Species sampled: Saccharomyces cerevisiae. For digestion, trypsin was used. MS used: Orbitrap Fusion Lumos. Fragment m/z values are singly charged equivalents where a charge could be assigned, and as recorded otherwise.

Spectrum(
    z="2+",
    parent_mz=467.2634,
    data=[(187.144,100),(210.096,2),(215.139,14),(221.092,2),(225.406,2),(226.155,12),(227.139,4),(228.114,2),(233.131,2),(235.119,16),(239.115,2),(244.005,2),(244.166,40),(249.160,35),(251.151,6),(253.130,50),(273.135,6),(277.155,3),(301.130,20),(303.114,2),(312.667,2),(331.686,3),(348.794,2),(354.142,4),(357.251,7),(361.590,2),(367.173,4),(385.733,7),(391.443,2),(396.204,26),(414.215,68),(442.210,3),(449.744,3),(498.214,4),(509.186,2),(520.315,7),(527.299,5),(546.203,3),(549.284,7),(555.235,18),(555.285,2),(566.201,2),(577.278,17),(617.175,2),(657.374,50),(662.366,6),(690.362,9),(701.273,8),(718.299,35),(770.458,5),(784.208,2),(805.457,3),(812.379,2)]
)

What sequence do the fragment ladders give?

The 2+ precursor ion, m/z 467.2634, has neutral mass 932.512 Da.

y series, reading in from the C-terminus, initial value water plus a proton (19.018):
y2 244.166: +225.148 = a gap (could be K + P, in either order)
y3 357.251: +113.085 = L/I
y4 520.315: +163.064 = Y
y5 657.374: +137.059 = H
y6 770.458: +113.084 = L/I
Going from the last y ion to the whole peptide (MH+): 163.06 = Y

b ladder (N-terminus first), start = proton (1.007):
b2 277.155: +276.148 = a gap (could be L/I + Y, in either order)
b3 414.215: +137.060 = H
b4 577.278: +163.063 = Y
b5 690.362: +113.084 = L/I
Subtracting water and the last b ion from MH+: 225.15 = a gap (could be K + P, in either order)

Result: YLHYL{225.148}, incomplete where a mass is shown. I and L are not distinguished.

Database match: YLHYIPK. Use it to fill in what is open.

Gap 225.148 -> PK (225.148)
Calculated mass 932.512 Da; observed 932.512 Da.

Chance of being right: 99%
Interpreted peaks: 244.166 -> y2; 357.251 -> y3; 520.315 -> y4; 657.374 -> y5; 770.458 -> y6; 385.733 -> y6 2+; 277.155 -> b2; 414.215 -> b3; 577.278 -> b4; 690.362 -> b5; 226.155 -> y2-H2O; 227.139 -> y2-NH3; 396.204 -> b3-H2O; 249.160 -> a2; 549.284 -> a4; 662.366 -> a5; 251.151 -> internal LH; 273.135 -> internal HY-CO; 301.130 -> internal HY; 527.299 -> internal LHYI